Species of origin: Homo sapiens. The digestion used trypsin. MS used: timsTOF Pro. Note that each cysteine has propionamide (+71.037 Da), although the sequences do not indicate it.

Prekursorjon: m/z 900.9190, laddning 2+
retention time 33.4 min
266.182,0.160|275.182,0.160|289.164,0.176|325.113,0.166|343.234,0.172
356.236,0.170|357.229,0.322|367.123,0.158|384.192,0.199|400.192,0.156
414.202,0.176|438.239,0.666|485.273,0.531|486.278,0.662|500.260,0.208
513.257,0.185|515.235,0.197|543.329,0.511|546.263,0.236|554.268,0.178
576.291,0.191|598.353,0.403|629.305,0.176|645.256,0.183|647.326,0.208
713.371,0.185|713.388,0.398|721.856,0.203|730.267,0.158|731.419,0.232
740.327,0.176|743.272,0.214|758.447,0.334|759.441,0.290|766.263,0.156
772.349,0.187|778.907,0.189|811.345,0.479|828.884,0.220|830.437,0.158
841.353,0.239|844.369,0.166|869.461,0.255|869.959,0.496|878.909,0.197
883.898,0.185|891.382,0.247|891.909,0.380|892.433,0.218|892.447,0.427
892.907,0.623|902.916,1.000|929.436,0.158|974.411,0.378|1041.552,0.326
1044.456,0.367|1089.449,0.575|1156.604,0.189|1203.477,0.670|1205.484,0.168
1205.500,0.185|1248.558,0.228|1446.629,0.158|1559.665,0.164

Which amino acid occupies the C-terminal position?
K, lysine.

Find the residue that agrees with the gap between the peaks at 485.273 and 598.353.
The spacing comes out at 113.080. That corresponds to leucine or isoleucine (L/I), residue mass 113.084.

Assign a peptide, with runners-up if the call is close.
* IKNEIDNYEEDYQK [high]

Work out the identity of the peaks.
356.236 b3 | 438.239 y3 | 485.273 b4 | 598.353 b5 | 713.388 b6 | 811.345 y6 | 844.369 y13^2 | 891.909 precursor-18^2 | 974.411 y7 | 1203.477 y9 | 1248.558 b10 | 1559.665 y12

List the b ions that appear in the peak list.
b3, b4, b5, b6 and b10.

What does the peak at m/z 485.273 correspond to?
m/z 485.273 is assigned as b4, that is, the first 4 residues (IKNE), charge 1+.

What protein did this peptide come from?
Spectrin beta chain, non-erythrocytic 1 (SPTBN1, Q01082), residues 1107 to 1120.

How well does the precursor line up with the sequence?
The error is +1.2 ppm relative to the theoretical m/z of 900.9180.